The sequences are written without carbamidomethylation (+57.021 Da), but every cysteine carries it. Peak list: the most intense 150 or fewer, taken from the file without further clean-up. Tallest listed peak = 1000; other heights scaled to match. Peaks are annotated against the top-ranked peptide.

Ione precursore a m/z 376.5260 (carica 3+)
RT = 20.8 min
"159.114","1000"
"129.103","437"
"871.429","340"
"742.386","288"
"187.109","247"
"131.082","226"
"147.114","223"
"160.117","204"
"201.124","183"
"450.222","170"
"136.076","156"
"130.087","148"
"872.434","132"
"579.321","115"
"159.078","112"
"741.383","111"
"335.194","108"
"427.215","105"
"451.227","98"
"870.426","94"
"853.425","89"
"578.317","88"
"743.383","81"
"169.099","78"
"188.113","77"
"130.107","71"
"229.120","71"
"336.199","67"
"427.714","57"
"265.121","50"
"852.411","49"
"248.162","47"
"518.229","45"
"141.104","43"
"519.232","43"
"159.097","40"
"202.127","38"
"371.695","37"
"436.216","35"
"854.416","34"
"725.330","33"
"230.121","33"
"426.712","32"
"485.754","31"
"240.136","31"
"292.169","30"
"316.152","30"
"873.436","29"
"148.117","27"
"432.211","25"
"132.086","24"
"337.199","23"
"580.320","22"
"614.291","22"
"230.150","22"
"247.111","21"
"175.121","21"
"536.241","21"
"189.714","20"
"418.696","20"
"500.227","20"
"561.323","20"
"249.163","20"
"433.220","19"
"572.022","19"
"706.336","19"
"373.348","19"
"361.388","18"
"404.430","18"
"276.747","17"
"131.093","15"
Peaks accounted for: 129.10 (y1-H2O), 131.08 (a2), 147.11 (y1), 450.22 (y4), 136.08 (imm Y), 130.09 (y1-NH3), 159.08 (b2), 741.38 (y6), 335.19 (y3), 451.23 (y4+i), 870.43 (y7), 578.32 (y5), 130.11 (y1-H2O+i), 852.41 (y7-H2O), 248.16 (y2), 159.10 (y3-H2O(2+)), 426.71 (y7-H2O(2+)), 240.14 (b3-H2O), 316.15 (int SVE), 148.12 (y1+i), 432.21 (y4-H2O), 132.09 (a2+i), 230.15 (a3), 536.24 (int EYKD), 249.16 (y2+i), 131.09 (y1-NH3+i)
ID: ASVEYKDSTK (prob. 0.99)
Modified residues: none
Elemental formula: C48H78N12O19
Calculated monoisotopic mass: 1126.5506 Da
Precursor mass error: +4.9 ppm
Bond coverage: 8 of 9
From protein: Vitellogenin (A0A8R2M827)
Protein's organism: Bombyx mori
Observed mass: 1126.556 Da
Residues whose order the peaks leave open: A1-S2

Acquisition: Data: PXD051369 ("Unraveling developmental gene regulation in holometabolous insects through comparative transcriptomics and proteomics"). The sample was prepared from Bombyx mori. Conditions of this sample: material: whole animal; time: egg, freshly laid (white); stage: egg. Digestion: trypsin. Acquired on Orbitrap Exploris 480 with HCD.